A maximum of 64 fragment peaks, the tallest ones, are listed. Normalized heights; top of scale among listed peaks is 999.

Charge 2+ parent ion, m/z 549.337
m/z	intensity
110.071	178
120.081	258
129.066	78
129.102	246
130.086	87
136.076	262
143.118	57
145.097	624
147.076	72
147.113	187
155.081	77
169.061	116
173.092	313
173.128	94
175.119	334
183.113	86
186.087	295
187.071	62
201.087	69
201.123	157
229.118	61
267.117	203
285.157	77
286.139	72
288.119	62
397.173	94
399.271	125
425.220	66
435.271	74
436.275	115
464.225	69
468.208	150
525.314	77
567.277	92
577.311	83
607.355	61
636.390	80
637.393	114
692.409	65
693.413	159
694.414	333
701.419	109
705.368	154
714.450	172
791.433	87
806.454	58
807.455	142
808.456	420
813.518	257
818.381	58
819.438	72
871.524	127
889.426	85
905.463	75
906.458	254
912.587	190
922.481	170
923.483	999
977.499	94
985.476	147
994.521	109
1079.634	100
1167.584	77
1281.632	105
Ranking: {"GQVVNNIILK": "80%"}
What each peak is:
129.102  y1-18
130.086  y1-17
147.113  y1
169.061  b2-17
186.087  b2
285.157  b3
714.450  y6
813.518  y7
912.587  y8

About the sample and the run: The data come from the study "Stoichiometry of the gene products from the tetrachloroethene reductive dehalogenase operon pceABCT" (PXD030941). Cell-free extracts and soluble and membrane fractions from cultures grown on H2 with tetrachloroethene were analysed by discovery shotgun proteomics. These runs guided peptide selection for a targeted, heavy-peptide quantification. Proteins were proteolysed with trypsin. Data acquired on Orbitrap Exploris 480.